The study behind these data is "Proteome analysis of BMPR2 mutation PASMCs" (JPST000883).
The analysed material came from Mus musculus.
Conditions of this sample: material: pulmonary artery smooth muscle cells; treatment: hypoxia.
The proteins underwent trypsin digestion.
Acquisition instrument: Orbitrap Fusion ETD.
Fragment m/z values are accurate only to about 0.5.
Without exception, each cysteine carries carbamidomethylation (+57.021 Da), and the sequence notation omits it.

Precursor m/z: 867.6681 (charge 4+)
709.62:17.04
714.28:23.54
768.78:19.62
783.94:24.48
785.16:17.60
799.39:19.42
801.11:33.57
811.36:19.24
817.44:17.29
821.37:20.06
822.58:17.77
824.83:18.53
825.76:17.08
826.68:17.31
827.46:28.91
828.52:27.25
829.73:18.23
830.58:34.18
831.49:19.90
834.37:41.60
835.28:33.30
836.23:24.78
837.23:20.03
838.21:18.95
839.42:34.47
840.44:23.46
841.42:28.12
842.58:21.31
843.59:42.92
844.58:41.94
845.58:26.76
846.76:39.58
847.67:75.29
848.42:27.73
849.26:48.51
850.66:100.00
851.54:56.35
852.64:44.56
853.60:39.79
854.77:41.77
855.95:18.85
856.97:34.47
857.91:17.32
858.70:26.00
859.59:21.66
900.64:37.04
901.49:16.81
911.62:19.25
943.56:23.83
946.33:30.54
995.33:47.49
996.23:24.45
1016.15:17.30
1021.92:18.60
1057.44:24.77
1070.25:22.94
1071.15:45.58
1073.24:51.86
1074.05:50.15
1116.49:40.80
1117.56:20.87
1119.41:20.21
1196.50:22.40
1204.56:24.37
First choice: LGEGQFGEVHLCEVEDPQDLVSSDFPISVHK [0.90]
Modifications: only the fixed ones
Molecular formula: C152H231N39O52S
Backbone bonds with an ion: 6 of 30
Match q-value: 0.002
Stretches of unproven order: L1-Q5, G7-C12, E13-D16, P17-V21, S22-D24, F25-K31
What each peak is: 827.46 [y7], 900.64 [b16²⁺], 946.33 [y25³⁺], 995.33 [y26³⁺], 1071.15 [y19²⁺], 1116.49 [y10], 1117.56 [y10 13C]